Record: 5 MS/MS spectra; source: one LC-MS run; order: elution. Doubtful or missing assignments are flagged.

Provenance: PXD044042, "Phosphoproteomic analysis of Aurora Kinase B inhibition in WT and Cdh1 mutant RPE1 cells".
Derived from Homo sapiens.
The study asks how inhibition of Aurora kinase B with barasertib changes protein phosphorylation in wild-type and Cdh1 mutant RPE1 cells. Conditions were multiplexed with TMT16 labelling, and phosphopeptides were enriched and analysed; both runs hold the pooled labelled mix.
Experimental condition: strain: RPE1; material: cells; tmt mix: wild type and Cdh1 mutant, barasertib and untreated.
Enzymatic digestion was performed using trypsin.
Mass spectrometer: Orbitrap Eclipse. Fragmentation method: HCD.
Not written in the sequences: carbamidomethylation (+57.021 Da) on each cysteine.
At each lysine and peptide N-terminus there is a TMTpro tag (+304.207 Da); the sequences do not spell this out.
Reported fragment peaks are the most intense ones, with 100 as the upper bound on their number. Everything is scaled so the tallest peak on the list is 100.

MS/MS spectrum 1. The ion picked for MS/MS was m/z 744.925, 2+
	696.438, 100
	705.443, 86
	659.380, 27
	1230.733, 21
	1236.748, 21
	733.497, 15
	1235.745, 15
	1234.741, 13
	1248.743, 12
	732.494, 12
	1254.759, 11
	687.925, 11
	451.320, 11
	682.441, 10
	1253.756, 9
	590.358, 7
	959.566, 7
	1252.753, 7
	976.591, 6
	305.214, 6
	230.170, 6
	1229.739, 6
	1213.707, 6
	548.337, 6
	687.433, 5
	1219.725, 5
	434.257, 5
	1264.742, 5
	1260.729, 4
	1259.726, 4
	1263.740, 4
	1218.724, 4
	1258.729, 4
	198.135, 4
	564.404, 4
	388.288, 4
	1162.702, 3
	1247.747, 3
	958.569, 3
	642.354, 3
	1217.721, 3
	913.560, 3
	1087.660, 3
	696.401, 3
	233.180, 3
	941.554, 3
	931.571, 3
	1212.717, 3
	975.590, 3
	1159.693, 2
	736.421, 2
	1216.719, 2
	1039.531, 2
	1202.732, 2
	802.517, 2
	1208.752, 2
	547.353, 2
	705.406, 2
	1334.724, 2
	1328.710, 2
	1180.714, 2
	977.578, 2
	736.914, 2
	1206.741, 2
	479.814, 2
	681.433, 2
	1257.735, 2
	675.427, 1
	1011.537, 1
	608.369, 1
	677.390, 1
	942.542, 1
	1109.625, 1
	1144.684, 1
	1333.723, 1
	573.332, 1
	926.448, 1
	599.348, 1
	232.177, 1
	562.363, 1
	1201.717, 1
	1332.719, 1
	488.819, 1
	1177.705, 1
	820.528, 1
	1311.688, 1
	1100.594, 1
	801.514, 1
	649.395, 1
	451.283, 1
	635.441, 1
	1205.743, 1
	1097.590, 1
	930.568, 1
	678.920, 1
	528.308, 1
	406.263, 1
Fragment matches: y1 451.320, y2 564.404, y3 635.441, y4 732.494, b1 434.257, b2 590.358, y5-H3PO4 801.514, b2-NH3 573.332, b3-H3PO4 659.380, a1 406.263, a2 562.363, whole tag 305.214
Top hit: ERS(+79.97)PALK (prob. 0.90)
PTMs: phosphorylation on S3
Matched intensity: 13%
Order not fixed by the main ion series: none

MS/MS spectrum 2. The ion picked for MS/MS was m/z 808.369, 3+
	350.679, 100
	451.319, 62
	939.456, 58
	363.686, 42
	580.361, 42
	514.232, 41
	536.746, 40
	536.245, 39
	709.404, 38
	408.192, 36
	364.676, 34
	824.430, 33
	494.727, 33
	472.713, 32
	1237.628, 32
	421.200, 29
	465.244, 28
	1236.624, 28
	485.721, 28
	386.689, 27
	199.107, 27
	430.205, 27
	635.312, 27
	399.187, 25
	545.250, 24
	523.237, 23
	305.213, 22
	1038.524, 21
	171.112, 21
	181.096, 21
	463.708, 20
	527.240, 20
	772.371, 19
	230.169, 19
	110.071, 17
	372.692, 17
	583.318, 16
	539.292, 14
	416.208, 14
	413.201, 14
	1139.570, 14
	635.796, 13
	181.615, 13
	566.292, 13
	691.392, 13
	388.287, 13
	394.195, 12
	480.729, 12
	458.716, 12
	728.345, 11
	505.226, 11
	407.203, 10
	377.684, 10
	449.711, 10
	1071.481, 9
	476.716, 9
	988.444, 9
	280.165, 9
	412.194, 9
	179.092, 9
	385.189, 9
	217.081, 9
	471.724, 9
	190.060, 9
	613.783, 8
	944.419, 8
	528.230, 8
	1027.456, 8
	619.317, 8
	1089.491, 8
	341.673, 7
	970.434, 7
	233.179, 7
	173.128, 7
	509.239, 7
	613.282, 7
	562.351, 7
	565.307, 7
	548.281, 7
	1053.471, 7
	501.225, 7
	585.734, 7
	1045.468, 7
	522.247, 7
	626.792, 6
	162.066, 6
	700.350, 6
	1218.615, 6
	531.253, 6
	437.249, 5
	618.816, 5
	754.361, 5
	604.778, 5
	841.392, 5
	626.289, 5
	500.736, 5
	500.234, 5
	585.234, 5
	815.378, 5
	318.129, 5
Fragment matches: y1 451.319, y2 580.361, y3 709.404, y4 824.430, y5 939.456, y6 1038.524, y7 1139.570, y8 1236.624, y8^2 618.816, b1 465.244, b2 566.292, y2-H2O 562.351, y3-H2O 691.392, y8-H2O 1218.615, b2-H2O 548.281, b3-H3PO4 635.312, b4-H3PO4 772.371, b4-H3PO4^2 386.689, b5-H3PO4^2 430.205, b6-H3PO4 988.444, b6-H3PO4^2 494.727, b7-H3PO4 1089.491, b7-H3PO4^2 545.250, b7-H2O^2 585.234, a1 437.249, SET internal 318.129, PTVD internal 413.201, PTVDD internal 528.230, Imm-H 110.071, whole tag 305.213, b7-H2O^2+i 585.734, y8^2+i 619.317, y8+i 1237.628
Top hit: CTS(+79.97)HSETPTVDDEEK (prob. 0.95)
PTMs: phosphorylation on S3
Matched intensity: 40%
Order not fixed by the main ion series: S3-T7

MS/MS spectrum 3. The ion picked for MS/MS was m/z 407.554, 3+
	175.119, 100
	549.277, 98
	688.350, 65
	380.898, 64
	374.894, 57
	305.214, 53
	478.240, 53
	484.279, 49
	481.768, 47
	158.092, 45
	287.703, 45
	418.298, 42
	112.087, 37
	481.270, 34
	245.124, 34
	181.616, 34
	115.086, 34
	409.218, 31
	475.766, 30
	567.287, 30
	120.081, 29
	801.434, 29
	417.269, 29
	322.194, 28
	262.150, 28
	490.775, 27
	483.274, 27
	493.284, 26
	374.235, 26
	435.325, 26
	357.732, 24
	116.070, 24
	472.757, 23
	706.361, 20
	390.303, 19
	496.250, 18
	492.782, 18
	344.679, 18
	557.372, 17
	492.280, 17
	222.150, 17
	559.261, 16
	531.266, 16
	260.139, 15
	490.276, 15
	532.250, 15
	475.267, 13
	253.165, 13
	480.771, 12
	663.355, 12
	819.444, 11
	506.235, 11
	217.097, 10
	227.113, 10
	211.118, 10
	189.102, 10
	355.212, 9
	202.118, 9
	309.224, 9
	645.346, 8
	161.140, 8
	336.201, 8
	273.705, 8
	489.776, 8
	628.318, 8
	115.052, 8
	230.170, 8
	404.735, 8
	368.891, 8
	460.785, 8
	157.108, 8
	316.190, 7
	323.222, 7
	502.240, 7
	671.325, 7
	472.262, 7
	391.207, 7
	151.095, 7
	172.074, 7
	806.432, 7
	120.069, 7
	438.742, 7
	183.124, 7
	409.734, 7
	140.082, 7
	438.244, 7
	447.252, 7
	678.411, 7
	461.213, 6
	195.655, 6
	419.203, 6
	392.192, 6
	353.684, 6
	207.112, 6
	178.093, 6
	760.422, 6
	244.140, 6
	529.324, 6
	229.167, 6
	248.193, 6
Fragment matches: y1 175.119, y2 262.150, y3 409.218, b1 418.298, b2^2 287.703, b3^2 323.222, y1-H2O 157.108, y1-NH3 158.092, y2-H2O 244.140, y2-NH3 245.124, y3-H2O 391.207, y3-NH3 392.192, y4-H3PO4 478.240, y5-H3PO4 549.277, b2-NH3 557.372, b4-H3PO4^2 357.732, a1 390.303, precursor-H3PO4^3 374.894, Imm-R-NH3 112.087, Imm-F 120.081, whole tag 305.214
Top hit: LRAS(+79.97)FSR (prob. 0.99)
PTMs: phosphorylation on S4
Matched intensity: 38%
Order not fixed by the main ion series: none

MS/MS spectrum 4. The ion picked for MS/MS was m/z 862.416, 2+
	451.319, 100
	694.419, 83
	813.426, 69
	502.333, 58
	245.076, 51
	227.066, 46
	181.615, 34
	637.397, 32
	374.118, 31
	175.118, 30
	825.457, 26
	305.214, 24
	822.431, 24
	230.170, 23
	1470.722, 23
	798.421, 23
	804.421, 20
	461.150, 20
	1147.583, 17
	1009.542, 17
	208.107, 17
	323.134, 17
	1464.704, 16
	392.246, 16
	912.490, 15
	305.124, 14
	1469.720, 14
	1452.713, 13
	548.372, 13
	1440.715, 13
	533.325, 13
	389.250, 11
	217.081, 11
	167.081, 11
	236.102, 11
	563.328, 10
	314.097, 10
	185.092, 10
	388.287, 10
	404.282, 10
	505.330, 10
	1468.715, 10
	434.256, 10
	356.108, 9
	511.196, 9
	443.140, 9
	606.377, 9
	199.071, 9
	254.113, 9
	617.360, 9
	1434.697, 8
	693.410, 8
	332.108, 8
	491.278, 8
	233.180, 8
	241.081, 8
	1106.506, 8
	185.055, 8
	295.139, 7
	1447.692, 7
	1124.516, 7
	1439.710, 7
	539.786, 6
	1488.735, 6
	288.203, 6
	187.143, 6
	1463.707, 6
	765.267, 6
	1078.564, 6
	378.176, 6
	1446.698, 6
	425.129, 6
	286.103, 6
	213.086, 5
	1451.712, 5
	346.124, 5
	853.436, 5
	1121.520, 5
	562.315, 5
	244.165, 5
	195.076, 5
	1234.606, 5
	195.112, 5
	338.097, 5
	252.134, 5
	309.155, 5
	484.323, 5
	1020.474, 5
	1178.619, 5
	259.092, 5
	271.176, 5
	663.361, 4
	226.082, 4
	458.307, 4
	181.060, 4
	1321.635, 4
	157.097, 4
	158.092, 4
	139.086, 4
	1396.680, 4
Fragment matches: y1 175.118, y2 288.203, y3 389.250, y4 502.333, y5 617.360, b1 392.246, b2 505.330, b3 606.377, b4 693.410, b5 853.436, y1-NH3 158.092, y2-NH3 271.176, y4-H2O 484.323, y9-H3PO4 1020.474, y10-H3PO4 1121.520, y11-H3PO4 1234.606, b8-H3PO4 1124.516, precursor-H3PO4^2 813.426, whole tag 305.214
Top hit: SLTSCSS(+79.97)DITLR (prob. 0.50); or SLTSCS(+79.97)SDITLR (prob. 0.45)
Same sequence; the site is what is uncertain.

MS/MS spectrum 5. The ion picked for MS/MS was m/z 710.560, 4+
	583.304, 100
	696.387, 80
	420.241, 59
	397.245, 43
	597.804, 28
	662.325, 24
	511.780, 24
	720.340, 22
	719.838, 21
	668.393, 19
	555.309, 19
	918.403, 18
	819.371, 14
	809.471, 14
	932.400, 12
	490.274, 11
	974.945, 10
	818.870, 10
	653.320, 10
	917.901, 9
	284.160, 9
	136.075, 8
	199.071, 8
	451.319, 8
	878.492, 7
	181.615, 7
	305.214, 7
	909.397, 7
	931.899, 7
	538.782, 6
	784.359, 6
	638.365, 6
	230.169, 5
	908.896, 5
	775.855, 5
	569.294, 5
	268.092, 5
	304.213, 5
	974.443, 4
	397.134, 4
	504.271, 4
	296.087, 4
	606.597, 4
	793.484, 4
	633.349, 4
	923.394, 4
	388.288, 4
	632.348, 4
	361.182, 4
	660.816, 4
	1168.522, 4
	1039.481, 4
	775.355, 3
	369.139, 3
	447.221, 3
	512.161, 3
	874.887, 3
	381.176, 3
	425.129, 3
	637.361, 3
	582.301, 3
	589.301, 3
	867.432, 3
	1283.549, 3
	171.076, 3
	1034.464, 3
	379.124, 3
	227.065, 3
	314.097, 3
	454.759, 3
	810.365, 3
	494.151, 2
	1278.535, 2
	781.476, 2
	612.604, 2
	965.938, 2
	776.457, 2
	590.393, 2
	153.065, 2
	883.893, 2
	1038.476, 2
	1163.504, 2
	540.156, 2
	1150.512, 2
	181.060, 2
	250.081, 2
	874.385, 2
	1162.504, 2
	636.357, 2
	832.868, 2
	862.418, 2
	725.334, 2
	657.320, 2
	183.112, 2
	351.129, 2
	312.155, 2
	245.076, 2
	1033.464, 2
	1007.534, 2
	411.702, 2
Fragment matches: y1 451.319, y2^2 304.213, y4 793.484, y4^2 397.245, y5^2 454.759, y6^2 511.780, y7^2 569.294, y8^2 597.804, y9^2 662.325, y10^2 719.838, y11^2 784.359, b1 420.241, b2 583.304, b3 696.387, b4 809.471, y2-NH3 590.393, y4-NH3 776.457, y9-H2O^2 653.320, y11-H2O^2 775.355, y12-H3PO4^2 818.870, b5-H3PO4 878.492, b6-H3PO4 1007.534, a2 555.309, a3 668.393, a4 781.476, ED-H2O internal 227.065, ED internal 245.076, Imm-Y 136.075, whole tag 305.214, y10^2+i 720.340, y11-H2O^2+i 775.855, y12-H3PO4^2+i 819.371
Top hit: DYLLS(+79.97)ES(+79.97)EDEGDNDGERK (prob. 0.99)
PTMs: phosphorylation on S5 and phosphorylation on S7
Matched intensity: 67%
Order not fixed by the main ion series: S5-S7, G15-E16